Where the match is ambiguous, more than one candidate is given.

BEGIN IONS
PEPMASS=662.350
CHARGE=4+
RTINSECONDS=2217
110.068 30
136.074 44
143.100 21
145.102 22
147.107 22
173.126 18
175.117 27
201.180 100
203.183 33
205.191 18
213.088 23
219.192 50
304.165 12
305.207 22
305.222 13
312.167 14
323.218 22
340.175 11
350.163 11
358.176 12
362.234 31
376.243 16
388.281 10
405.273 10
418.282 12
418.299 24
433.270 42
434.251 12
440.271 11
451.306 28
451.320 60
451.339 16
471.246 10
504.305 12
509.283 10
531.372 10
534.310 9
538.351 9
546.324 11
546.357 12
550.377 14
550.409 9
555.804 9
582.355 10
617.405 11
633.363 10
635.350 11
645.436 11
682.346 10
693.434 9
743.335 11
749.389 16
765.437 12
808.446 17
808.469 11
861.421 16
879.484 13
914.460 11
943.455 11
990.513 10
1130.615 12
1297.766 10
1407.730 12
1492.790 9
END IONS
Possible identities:
1. [iTRAQ8plex]-GALFDAEFALREEDNNVK[iTRAQ8plex]: very likely, 90%
Mods: an iTRAQ 8-plex tag on the N-terminus and an iTRAQ 8-plex tag on K18
Elemental formula: C103[13C]14H184N30[15N]2O37
Matched intensity: 19%
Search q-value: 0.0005
From protein: peptidylprolyl isomerase (Ahy_A10g046807, A0A445B0K5)
Protein positions: 282-299
Observed mass: 2645.371 Da
Interpreted peaks:
  362.234 b1
  405.273 a2
  433.270 b2
  451.320 y1
  546.357 b3
  550.377 y2
  693.434 b4
  808.446 b5
  879.484 b6
  990.513 b7-H2O

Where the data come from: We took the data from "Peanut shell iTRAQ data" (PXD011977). Taxon: Arachis hypogaea. Sample conditions: run type: fraction series; material: shell; extract: high-pH reversed-phase peptide fraction; itraq channels: mixed treatment conditions. Proteins were digested with trypsin. Measured on TripleTOF 5600.